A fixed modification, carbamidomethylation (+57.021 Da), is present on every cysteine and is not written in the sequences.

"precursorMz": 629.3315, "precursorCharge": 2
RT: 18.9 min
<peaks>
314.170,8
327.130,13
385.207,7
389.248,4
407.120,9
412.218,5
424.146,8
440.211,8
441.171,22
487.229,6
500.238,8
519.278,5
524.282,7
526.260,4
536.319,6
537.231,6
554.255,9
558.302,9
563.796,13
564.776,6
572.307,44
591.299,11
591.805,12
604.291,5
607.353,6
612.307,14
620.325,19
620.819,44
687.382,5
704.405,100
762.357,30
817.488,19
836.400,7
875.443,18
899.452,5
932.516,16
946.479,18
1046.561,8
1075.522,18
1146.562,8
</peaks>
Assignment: NPNDLPAFNKK (prob. 0.99)
Mods: none
Molecular formula: C56H88N16O17
Precursor error: -2.3 ppm
Backbone bonds with an ion: 8 of 10
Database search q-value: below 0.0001
Order taken from the database: N9-K11
Fragment assignments: 327.130 is int PND; 389.248 is y3; 424.146 is b4-NH3; 440.211 is int PNDL; 441.171 is b4; 526.260 is a5; 536.319 is y4; 537.231 is b5-NH3; 554.255 is b5; 558.302 is int PAFNK; 563.796 is y10-NH3^2+; 572.307 is y10^2+; 607.353 is y5; 620.325 is p-H2O^2+; 620.819 is p-NH3^2+; 687.382 is y6-NH3; 704.405 is y6; 817.488 is y7; 932.516 is y8; 1046.561 is y9

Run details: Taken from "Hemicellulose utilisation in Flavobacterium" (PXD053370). The sample derives from Flavobacterium sp. F52. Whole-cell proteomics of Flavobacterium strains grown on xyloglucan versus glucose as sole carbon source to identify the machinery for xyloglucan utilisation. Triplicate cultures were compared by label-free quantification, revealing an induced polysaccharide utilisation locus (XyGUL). The sample: material: whole cells; medium: minimal A medium with glucose. Peptides were generated by digestion with trypsin. Acquisition was done on Orbitrap Fusion.